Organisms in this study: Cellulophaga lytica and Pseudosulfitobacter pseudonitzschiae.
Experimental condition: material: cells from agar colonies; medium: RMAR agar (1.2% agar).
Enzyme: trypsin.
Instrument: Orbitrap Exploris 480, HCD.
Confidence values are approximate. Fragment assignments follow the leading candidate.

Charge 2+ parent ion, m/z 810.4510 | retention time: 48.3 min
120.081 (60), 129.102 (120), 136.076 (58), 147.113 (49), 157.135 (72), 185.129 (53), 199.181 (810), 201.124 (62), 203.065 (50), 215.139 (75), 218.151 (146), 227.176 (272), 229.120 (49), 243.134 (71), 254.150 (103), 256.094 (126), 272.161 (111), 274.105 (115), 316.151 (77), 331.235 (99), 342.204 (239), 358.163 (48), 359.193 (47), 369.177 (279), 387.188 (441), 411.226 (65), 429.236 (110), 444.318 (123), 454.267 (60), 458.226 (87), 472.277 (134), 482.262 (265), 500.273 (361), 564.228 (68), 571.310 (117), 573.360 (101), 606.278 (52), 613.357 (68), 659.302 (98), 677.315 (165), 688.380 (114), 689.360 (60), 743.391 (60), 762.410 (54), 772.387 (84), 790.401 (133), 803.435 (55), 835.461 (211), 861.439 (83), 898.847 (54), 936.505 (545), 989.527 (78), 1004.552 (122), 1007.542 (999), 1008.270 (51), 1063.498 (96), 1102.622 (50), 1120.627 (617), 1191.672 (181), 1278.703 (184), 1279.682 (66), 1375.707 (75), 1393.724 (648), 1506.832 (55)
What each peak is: 147.113 [y(1)] | 218.151 [y(2)] | 331.235 [y(3)] | 444.318 [y(4)] | 573.360 [y(5)] | 835.461 [y(7)] | 936.505 [y(8)] | 1007.542 [y(9)] | 1120.627 [y(10)] | 1191.672 [y(11)] | 1278.703 [y(12)] | 1393.724 [y(13)] | 227.176 [b(2)] | 342.204 [b(3)] | 429.236 [b(4)] | 500.273 [b(5)] | 613.357 [b(6)] | 129.102 [y(1)-H2O] | 201.124 [y(2)-NH3] | 989.527 [y(9)-H2O] | 1102.622 [y(10)-H2O] | 1375.707 [y(13)-H2O] | 411.226 [b(4)-H2O] | 482.262 [b(5)-H2O] | 199.181 [a(2)] | 472.277 [a(5)] | 157.135 [internal-AI-CO] | 185.129 [internal-AI] | 203.065 [internal-DS] | 215.139 [internal-EL-CO] | 229.120 [internal-ID] | 243.134 [internal-EL] | 254.150 [internal-SAI-H2O] | 256.094 [internal-DSA-H2O] | 272.161 [internal-SAI] | 274.105 [internal-DSA] | 316.151 [internal-IDS] | 358.163 [internal-DEL] | 387.188 [internal-IDSA] | 120.081 [immonium F]
Top candidate: IIDSAIATFDELIAK
Estimated confidence: 99%
Not ruled out: none in contention
PTMs: none
Calculated monoisotopic mass: 1618.8818 Da
Share of listed intensity explained: 79%
Bonds covered: 12 of 14
Residues whose order the peaks leave open: F9-D10